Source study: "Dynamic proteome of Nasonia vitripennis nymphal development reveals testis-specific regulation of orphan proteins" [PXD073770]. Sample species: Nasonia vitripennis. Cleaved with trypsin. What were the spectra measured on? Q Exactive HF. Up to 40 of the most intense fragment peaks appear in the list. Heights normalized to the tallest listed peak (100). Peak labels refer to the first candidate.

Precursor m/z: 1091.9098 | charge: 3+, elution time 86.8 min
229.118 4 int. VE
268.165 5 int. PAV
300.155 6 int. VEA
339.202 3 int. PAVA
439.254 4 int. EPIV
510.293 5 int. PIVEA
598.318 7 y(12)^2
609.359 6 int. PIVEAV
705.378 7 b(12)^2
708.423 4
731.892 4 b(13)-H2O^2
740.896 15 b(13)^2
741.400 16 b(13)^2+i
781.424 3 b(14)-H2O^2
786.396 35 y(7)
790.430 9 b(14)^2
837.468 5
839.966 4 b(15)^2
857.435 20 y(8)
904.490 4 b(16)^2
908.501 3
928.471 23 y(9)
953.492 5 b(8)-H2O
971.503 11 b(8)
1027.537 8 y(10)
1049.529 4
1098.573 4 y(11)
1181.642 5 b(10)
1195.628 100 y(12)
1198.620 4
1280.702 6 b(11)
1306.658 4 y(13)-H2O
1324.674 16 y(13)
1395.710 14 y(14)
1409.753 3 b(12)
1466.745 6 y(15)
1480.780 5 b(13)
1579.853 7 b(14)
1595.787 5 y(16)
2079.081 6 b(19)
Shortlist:
#1 EKLQEITEPIVEAVVEAAEPAVAAPEENAVK, 98%
Formula: C144H237N35O51
Monoisotopic mass: 3272.7028 Da
Error: +1.5 ppm
Explained intensity: 95%
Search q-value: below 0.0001
Protein match: Lipocalin/cytosolic fatty-acid binding domain-containing protein (A0A7M6UFL2)
Taxon: Nasonia vitripennis
Stretches of unproven order: E1-E8, P9-I10, P25-K31